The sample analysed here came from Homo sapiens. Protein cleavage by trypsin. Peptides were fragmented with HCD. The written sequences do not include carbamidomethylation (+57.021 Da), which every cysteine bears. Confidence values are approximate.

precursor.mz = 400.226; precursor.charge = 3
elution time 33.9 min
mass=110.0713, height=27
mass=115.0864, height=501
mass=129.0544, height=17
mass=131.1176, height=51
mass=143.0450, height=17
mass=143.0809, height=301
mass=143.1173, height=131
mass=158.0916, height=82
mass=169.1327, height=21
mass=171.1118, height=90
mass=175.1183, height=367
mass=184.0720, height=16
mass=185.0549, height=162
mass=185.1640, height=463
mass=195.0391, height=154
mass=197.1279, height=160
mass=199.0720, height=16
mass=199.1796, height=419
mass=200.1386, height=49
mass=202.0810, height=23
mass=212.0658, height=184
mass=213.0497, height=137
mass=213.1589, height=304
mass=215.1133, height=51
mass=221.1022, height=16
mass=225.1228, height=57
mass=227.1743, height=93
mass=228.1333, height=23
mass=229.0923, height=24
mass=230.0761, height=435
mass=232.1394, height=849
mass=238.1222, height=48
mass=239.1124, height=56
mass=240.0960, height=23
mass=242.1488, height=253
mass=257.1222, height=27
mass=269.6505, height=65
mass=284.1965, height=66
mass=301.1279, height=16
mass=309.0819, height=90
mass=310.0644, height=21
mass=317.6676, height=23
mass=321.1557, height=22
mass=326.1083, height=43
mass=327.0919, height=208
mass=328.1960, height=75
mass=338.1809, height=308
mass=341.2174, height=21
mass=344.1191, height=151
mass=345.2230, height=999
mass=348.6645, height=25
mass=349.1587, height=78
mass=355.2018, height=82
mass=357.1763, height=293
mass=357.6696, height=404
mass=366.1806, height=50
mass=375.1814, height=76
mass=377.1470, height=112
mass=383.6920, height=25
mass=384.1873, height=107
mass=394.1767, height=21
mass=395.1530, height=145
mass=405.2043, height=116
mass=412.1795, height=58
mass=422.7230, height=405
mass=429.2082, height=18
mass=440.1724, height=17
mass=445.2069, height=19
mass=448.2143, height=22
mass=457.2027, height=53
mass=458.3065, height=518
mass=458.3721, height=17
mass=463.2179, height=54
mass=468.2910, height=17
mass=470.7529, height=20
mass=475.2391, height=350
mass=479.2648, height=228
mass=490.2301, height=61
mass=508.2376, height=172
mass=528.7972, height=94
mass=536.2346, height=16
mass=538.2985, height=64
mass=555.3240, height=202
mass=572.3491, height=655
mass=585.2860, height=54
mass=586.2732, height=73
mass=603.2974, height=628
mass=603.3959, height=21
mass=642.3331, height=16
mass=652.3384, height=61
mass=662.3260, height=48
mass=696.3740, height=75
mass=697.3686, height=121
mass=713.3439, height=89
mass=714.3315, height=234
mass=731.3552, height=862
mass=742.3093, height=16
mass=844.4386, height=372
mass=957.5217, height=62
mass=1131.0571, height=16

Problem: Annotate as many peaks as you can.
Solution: imm. H 110.0713, a2+ 115.0864, b2+ 143.0809, y1-NH3+ 158.0916, y1+ 175.1183, y3++ 238.1222, b3+ 242.1488, internal-AVL 284.1965, y2-NH3+ 321.1557, y2+ 338.1809, y5-NH3++ 357.6696, y5++ 366.1806, y6++ 422.7230, y7-NH3++ 470.7529, y3+ 475.2391, y7++ 479.2648, y8++ 528.7972, y4-H2O+ 585.2860, y4-NH3+ 586.2732, y4+ 603.2974, y5-NH3+ 714.3315, y5+ 731.3552, y6+ 844.4386, y7+ 957.5217

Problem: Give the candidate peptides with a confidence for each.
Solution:
* AAVLIQQHYR [99%]

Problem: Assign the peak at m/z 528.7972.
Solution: It is y8++ at m/z 528.7972: the last 8 residues (VLIQQHYR), charge 2+.

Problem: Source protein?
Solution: Calmodulin-binding transcription activator 2 (CAMTA2, O94983), residues 1127 to 1136.